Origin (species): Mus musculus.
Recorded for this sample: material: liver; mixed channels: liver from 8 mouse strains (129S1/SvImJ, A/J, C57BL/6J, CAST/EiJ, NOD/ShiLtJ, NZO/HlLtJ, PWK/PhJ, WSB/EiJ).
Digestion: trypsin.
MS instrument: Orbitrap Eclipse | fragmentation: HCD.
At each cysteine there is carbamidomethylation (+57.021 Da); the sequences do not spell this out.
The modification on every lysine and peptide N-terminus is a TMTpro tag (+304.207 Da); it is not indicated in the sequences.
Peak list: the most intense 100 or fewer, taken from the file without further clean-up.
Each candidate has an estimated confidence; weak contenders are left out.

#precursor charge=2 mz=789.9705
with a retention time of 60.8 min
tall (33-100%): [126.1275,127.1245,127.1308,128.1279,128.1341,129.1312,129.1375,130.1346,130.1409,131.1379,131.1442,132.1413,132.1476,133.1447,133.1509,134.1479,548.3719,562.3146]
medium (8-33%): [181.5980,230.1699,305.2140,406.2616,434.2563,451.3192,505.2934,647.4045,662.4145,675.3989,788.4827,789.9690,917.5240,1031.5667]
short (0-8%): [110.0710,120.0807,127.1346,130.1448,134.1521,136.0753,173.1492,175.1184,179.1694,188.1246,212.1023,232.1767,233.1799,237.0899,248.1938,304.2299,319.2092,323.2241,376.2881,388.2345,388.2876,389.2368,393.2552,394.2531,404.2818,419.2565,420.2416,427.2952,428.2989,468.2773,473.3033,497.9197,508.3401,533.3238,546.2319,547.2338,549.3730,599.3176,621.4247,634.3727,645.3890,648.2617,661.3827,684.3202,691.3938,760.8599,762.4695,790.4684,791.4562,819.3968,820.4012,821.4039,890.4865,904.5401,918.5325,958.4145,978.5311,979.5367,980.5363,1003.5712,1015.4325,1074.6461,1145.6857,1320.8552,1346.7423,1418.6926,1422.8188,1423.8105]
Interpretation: EAGILENPK (high)
Mods: only the fixed ones | Calculated monoisotopic mass: 1577.9274 Da | Precursor error: -0.6 ppm | Explained intensity: 85% | Protein's organism: Mus musculus | Observed mass: 1577.926 Da
Ion assignments:
129.1312 → tag reporter
128.1341 → tag reporter
127.1308 → tag reporter
133.1447 → tag reporter
133.1509 → tag reporter
128.1279 → tag reporter
127.1245 → tag reporter
130.1346 → tag reporter
132.1476 → tag reporter
131.1442 → tag reporter
129.1375 → tag reporter
134.1479 → tag reporter
132.1413 → tag reporter
130.1409 → tag reporter
131.1379 → tag reporter
548.3719 → y2
126.1275 → tag reporter
562.3146 → b3
675.3989 → b4
434.2563 → b1
305.2140 → whole tag
451.3192 → y1
789.9690 → parent++
1031.5667 → b7
917.5240 → b6
505.2934 → b2
647.4045 → a4
662.4145 → y3
406.2616 → a1
904.5401 → y5
127.1346 → tag reporter
790.4684 → parent++ 13C
1074.6461 → y7
130.1448 → tag reporter
1145.6857 → y8
1003.5712 → a7
134.1521 → tag reporter
918.5325 → b6 13C
212.1023 → internal NP
549.3730 → y2 13C
645.3890 → y3-NH3